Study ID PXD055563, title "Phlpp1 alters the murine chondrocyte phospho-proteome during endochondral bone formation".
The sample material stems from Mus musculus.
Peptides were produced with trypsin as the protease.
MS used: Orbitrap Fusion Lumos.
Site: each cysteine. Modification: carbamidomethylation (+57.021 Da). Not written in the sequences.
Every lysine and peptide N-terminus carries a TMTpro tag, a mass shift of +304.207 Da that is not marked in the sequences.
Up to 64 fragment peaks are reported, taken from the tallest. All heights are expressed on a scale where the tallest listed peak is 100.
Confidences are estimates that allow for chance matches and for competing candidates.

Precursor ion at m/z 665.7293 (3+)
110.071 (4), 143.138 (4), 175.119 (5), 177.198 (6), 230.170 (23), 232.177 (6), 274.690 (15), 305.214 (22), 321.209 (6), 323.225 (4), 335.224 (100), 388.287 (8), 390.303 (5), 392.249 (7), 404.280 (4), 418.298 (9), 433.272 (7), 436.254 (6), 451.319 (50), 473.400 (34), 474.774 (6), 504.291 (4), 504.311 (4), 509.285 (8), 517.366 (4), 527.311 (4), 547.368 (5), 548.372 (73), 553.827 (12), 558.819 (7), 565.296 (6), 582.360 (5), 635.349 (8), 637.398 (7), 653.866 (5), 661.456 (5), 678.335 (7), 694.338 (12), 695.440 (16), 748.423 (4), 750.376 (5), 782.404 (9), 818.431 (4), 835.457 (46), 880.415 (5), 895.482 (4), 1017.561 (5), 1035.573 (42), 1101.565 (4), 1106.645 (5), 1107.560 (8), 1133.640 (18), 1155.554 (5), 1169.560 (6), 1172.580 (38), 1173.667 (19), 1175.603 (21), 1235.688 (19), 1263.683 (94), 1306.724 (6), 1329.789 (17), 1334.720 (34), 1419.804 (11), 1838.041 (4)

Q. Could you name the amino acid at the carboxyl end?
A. Lysine [K].

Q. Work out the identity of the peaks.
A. 451.319 [y1+], 548.372 [y2+], 274.690 [y2++], 661.456 [y3+], 835.457 [b5+], 474.774 [b6++], 1035.573 [b7+], 1263.683 [b9+], 1334.720 [b10+], 818.431 [b5-NH3+], 1017.561 [b7-H2O+], 509.285 [b7-H2O++], 558.819 [b8-H2O++], 1235.688 [a9+], 1306.724 [a10+], 305.214 [tag ion]

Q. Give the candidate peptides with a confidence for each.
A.
#1 RGTTDLSVEALPK, 99%

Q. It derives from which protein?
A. ESF1 homolog (Esf1, Q3V1V3), residues 172 to 184.

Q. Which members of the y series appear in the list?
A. y1, y2 and y3.

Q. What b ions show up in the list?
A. b5, b6, b7, b9 and b10.